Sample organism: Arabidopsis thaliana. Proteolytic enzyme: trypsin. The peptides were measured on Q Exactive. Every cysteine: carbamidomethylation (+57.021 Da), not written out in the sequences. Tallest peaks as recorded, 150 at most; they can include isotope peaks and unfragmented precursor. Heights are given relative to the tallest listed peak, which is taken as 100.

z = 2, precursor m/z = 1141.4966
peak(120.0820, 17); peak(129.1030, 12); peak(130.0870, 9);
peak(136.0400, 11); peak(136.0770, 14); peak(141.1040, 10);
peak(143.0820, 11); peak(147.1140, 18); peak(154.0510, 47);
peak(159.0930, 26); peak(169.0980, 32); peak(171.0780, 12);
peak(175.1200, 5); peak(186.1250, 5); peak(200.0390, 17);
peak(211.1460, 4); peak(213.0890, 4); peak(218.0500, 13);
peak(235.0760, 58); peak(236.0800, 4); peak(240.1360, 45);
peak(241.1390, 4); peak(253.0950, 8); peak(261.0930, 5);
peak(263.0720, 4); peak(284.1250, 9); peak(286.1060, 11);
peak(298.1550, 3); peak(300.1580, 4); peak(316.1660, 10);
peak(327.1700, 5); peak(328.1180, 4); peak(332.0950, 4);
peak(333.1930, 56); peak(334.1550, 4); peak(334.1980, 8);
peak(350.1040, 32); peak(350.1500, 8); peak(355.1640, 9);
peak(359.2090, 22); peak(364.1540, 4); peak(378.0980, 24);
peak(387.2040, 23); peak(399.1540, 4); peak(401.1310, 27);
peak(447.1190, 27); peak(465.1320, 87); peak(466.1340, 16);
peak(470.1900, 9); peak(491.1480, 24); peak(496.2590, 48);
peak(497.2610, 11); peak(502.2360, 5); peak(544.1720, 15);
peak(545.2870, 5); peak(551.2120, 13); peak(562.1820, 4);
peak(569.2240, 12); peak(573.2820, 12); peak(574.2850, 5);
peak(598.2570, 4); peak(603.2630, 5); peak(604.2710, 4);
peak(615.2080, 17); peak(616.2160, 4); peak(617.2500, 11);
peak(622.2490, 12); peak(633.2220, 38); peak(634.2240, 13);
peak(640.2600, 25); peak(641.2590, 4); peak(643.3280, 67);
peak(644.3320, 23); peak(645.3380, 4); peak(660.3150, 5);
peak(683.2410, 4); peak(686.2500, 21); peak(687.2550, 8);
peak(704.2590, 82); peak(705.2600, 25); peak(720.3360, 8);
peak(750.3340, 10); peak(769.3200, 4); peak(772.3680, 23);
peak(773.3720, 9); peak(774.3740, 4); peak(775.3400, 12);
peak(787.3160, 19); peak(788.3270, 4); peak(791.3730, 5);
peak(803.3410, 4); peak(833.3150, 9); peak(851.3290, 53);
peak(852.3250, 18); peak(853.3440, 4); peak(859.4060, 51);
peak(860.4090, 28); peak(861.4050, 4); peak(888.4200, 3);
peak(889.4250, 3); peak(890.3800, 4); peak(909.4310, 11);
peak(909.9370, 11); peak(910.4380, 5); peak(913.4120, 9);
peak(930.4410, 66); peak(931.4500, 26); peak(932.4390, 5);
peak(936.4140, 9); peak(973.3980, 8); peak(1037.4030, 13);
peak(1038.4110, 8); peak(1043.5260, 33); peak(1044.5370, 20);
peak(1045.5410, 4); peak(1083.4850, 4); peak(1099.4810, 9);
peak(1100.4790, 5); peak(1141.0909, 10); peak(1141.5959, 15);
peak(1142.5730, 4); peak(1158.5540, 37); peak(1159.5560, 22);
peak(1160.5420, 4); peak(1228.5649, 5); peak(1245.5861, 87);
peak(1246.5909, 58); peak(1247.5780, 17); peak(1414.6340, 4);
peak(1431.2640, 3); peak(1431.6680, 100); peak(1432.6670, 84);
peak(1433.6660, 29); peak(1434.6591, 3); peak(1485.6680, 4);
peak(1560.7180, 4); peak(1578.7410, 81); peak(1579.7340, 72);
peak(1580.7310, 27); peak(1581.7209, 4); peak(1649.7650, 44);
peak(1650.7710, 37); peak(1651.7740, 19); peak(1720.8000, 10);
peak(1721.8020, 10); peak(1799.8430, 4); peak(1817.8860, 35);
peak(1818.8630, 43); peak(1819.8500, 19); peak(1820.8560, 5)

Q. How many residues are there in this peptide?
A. Residue count: 19.

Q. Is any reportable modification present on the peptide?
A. Yes, the peptide is modified: oxidation on M2.

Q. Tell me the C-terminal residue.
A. K, lysine.

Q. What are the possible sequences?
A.
  SM[+15.9949]DDPAAFWSDIASEFYWK [0.99]

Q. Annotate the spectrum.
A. 147.1140 is y1 | 333.1930 is y2 | 496.2590 is y3 | 643.3280 is y4 | 772.3680 is y5 | 859.4060 is y6 | 930.4410 is y7 | 1043.5260 is y8 | 1158.5540 is y9 | 1245.5861 is y10 | 1431.6680 is y11 | 1578.7410 is y12 | 1649.7650 is y13 | 1720.8000 is y14 | 909.4310 is y15++ | 235.0760 is b2 | 350.1040 is b3 | 465.1320 is b4 | 562.1820 is b5 | 633.2220 is b6 | 704.2590 is b7 | 851.3290 is b8 | 1037.4030 is b9 | 129.1030 is y1-H2O | 130.0870 is y1-NH3 | 316.1660 is y2-NH3 | 913.4120 is y7-NH3 | 1228.5649 is y10-NH3 | 1414.6340 is y11-NH3 | 1560.7180 is y12-H2O | 1799.8430 is y15-H2O | 171.0780 is b2-CH4SO | 286.1060 is b3-CH4SO | 332.0950 is b3-H2O | 401.1310 is b4-CH4SO | 447.1190 is b4-H2O | 544.1720 is b5-H2O | 569.2240 is b6-CH4SO | 615.2080 is b6-H2O | 640.2600 is b7-CH4SO | 686.2500 is b7-H2O | 833.3150 is b8-H2O | 141.1040 is internal-PA-CO | 143.0820 is internal-AA | 169.0980 is internal-PA | 213.0890 is internal-DP | 240.1360 is internal-PAA | 263.0720 is internal-M[+15.9949]D | 284.1250 is internal-DPA | 300.1580 is internal-DIA | 328.1180 is internal-DDP | 334.1550 is internal-FW | 350.1500 is internal-YW | 355.1640 is internal-DPAA | 364.1540 is internal-SEF | 378.0980 is internal-M[+15.9949]DD | 387.2040 is internal-PAAF | 399.1540 is internal-DDPA | 502.2360 is internal-WSDI | 573.2820 is internal-PAAFW | 660.3150 is internal-PAAFWS | 120.0820 is F immonium | 136.0770 is Y immonium | 159.0930 is W immonium | 236.0800 is b2 isotope | 241.1390 is internal-PAA isotope | 334.1980 is y2 isotope | 466.1340 is b4 isotope | 497.2610 is y3 isotope | 574.2850 is internal-PAAFW isotope | 616.2160 is b6-H2O isotope | 634.2240 is b6 isotope | 641.2590 is b7-CH4SO isotope | 644.3320 is y4 isotope | 645.3380 is y4 2nd isotope | 687.2550 is b7-H2O isotope | 705.2600 is b7 isotope | 773.3720 is y5 isotope | 774.3740 is y5 2nd isotope | 852.3250 is b8 isotope | 860.4090 is y6 isotope | 861.4050 is y6 2nd isotope | 909.9370 is y15++ isotope | 910.4380 is y15++ 2nd isotope | 931.4500 is y7 isotope | 1038.4110 is b9 isotope | 1044.5370 is y8 isotope | 1045.5410 is y8 2nd isotope | 1159.5560 is y9 isotope | 1246.5909 is y10 isotope | 1432.6670 is y11 isotope | 1433.6660 is y11 2nd isotope | 1434.6591 is y11 3rd isotope | 1579.7340 is y12 isotope | 1580.7310 is y12 2nd isotope | 1581.7209 is y12 3rd isotope | 1650.7710 is y13 isotope | 1651.7740 is y13 2nd isotope | 1721.8020 is y14 isotope

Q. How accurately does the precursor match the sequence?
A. The theoretical value, m/z 1141.4910, yields a relative error of +4.9 ppm.

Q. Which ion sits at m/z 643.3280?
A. The signal at m/z 643.3280 is annotated y4: the last 4 residues (FYWK), charge 1+.

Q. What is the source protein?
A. Acetyl-coenzyme A synthetase, chloroplastic/glyoxysomal (ACS, B9DGD6), residues 117 to 135; the same sequence is also encoded elsewhere (other genes: 1).

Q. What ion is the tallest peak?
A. The ion y11 accounts for m/z 1431.6680: the last 11 residues (WSDIASEFYWK), charge 1+.